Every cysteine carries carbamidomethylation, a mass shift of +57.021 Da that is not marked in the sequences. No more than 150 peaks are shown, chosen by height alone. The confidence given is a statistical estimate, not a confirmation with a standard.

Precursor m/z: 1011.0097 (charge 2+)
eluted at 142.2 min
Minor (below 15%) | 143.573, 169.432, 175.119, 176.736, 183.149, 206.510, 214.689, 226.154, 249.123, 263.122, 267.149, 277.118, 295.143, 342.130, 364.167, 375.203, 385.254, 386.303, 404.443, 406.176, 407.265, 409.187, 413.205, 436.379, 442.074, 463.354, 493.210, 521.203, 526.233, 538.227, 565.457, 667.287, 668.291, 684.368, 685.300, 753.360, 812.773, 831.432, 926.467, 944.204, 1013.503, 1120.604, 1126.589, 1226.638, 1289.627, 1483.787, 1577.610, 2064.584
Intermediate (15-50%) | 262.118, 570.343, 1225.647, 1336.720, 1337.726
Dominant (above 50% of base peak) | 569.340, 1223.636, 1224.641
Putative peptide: EFFNFLPLSNQDPSPIR (0.99)
Elemental formula: C94H137N23O27
Theoretical neutral mass: 2020.0054 Da
Error: -0.3 ppm
Matched intensity: 79%
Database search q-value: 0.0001
From protein: Propionyl-CoA carboxylase beta chain, mitochondrial (PCCB, A0A671WPX5)
Fragment ions: y1 175.119; y3 385.254; y5 569.340; y6 684.368; y8 926.467; y9 1013.503; y10 1126.589; y11 1223.636; y12 1336.720; y13 1483.787; b2 277.118; b4 538.227; b5 685.300; b3-18 406.176; b4-17 521.203; b5-18 667.287; a2 249.123; internal FN 262.118; internal FF-28 267.149; internal FF 295.143; internal NFL 375.203; internal FFN 409.187; internal FN M+1 263.122; y5 M+1 570.343; b5-18 M+1 668.291; y11 M+1 1224.641; y11 M+2 1225.647; y12 M+1 1337.726

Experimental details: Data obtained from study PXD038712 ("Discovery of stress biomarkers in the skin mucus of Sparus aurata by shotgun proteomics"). Taxon: Sparus aurata. Sample details: material: skin mucus; treatment: hypoxia. Peptides were generated by digestion with trypsin. These spectra were measured on Q Exactive.